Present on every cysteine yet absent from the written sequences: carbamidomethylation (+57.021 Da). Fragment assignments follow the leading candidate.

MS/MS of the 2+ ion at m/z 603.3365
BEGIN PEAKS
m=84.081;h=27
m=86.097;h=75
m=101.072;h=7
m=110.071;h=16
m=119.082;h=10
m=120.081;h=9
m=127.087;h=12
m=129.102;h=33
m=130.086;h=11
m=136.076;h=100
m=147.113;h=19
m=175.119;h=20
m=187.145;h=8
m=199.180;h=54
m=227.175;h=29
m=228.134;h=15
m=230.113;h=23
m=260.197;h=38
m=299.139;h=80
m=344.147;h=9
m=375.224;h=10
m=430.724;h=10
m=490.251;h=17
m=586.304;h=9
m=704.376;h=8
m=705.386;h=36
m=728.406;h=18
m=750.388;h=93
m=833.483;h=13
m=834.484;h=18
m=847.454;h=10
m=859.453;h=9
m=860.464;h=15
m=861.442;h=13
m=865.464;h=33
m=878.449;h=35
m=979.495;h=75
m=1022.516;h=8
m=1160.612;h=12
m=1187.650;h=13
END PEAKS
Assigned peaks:
y1 +R	175.12
y6	750.39
y7 +Q	878.45
y8 +T	979.50
y8++	490.25
b2 +LL	227.18
y7-H2O++	430.72
a2	199.18
int NI	228.13
int TQ	230.11
imm(L/I)	86.10
imm(Q)	101.07
imm(F)	120.08
Top candidate: LLTQFSNNIR 0.90
Mods: none
Error: +1.7 ppm
Share of listed intensity explained: 44%
Backbone bonds with an ion: 4 of 9
Protein match: Beta-ketodecanoyl-[acyl-carrier-protein] synthase (PA3286, Q9HYV7)
Neutral mass: 1204.658 Da
Order not fixed by the main ion series: F5-I9

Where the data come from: The sample was taken from Pseudomonas aeruginosa BWHPSA046. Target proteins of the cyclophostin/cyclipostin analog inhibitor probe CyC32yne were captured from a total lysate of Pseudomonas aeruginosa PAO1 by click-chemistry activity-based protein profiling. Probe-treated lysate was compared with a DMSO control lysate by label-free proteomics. Conditions of this sample: strain: PAO1; material: total cell lysate; extract: streptavidin enrichment of desthiobiotin-clicked proteins. For digestion, trypsin was used. Acquisition was done on Q Exactive Plus. Multiply charged fragments may be listed at their singly charged m/z, since the data were charge-deconvoluted.